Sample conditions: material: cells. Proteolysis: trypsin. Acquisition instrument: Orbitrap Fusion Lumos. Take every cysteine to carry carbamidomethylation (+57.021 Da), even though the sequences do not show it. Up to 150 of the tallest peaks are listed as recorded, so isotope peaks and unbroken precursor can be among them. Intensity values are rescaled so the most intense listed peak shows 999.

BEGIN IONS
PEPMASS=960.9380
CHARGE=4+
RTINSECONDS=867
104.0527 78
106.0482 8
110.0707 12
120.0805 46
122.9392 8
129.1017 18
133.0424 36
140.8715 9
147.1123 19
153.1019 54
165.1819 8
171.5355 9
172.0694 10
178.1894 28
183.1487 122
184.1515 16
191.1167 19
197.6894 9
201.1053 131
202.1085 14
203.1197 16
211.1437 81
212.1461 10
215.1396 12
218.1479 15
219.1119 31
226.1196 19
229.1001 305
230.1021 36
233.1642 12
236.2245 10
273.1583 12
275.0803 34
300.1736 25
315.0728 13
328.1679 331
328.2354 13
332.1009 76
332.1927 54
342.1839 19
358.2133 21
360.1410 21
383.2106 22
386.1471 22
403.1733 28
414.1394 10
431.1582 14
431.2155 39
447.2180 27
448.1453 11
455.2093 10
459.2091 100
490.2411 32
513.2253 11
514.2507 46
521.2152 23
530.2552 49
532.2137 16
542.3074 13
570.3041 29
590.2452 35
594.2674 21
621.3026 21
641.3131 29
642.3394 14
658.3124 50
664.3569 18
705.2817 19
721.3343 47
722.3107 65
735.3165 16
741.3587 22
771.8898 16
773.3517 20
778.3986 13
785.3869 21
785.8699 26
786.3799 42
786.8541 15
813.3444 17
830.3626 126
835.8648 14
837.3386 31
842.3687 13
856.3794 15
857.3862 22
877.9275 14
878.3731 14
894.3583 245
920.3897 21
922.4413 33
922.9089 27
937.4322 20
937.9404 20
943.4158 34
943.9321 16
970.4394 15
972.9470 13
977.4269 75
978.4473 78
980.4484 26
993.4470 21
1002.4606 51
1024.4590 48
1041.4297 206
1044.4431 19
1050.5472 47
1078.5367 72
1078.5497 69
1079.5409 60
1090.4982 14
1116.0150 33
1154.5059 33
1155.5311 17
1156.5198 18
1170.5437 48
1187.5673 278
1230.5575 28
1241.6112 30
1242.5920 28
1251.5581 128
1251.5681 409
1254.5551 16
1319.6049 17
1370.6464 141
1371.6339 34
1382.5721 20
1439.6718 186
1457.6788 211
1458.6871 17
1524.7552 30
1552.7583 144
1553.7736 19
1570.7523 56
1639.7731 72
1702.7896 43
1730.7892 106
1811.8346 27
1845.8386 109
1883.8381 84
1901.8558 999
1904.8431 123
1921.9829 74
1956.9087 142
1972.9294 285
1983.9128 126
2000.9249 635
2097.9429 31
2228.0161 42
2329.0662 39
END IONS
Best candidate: AFITHAGSHGVYESICNGVPMVMMPLFGDQM(ox)DNAK
Estimated probability: 0.99
Other possibilities: nothing close
Modified residues: oxidation on M31 | Monoisotopic mass: 3839.7238 Da | Error: -0.2 ppm | Backbone bonds with an ion: 25 of 34 | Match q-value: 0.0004 | Residues the ladder does not order: A1-F2, T4-H5, A6-S8, M21-M24, Q30-M31, D32-N33
Identified fragments:
mz,ion
1901.8558,b(18)
2000.9249,b(19)
1251.5681,y(11)
328.1679,int(VPM)
229.1001,int(PM)
1972.9294,a(19)
1187.5673,y(11)-CH4SO
894.3583,y(8)
1457.6788,b(14)
1041.4297,y(9)
1439.6718,b(14)-H2O
1552.7583,b(15)-H2O
1370.6464,b(13)
201.1053,b(2)-H2O
830.3626,y(8)-CH4SO
1983.9128,b(19)-NH3
183.1487,int(PL-CO)
1730.7892,b(16)
459.2091,int(PMVM)
1883.8381,b(18)-H2O
211.1437,int(PL)
104.0527,immonium M
332.1009,int(CNG)
977.4269,y(9)-CH4SO
1078.5367,b(11)
722.3107,y(6)
1079.5409,b(11) iso1
1570.7523,b(15)
332.1927,b(3)
658.3124,y(6)-CH4SO
530.2552,y(5)-CH4SO
1050.5472,a(11)
120.0805,immonium F
1702.7896,a(16)
230.1021,int(PM) iso1
133.0424,immonium C(cam)
590.2452,int(PMVMM)
275.0803,int(CN)
922.4413,b(9)
1154.5059,y(10)
490.2411,b(10) 2+
2097.9429,b(20)
219.1119,b(2)
837.3386,y(7)
1241.6112,b(12)
570.3041,b(5)
1811.8346,y(33) 2+
922.9089,b(17) 2+
447.2180,y(4)
785.8699,b(15) 2+
521.2152,y(9) 2+
360.1410,int(MMP)
621.3026,b(12) 2+
358.2133,int(PLF)
785.3869,b(8)
705.2817,y(6)-NH3
342.1839,int(MPL)
1553.7736,b(15)-H2O iso1
147.1123,y(1)
191.1167,a(2)
129.1017,y(1)-H2O
1458.6871,b(14) iso1
1155.5311,b(22)-H2O 2+
184.1515,int(PL-CO) iso1
218.1479,y(2)
970.4394,y(17) 2+
202.1085,b(2)-H2O iso1
542.3074,a(5)
110.0707,immonium H
215.1396,int(IT)
448.1453,int(GDQM(ox))
212.1461,int(PL) iso1
172.0694,int(NG)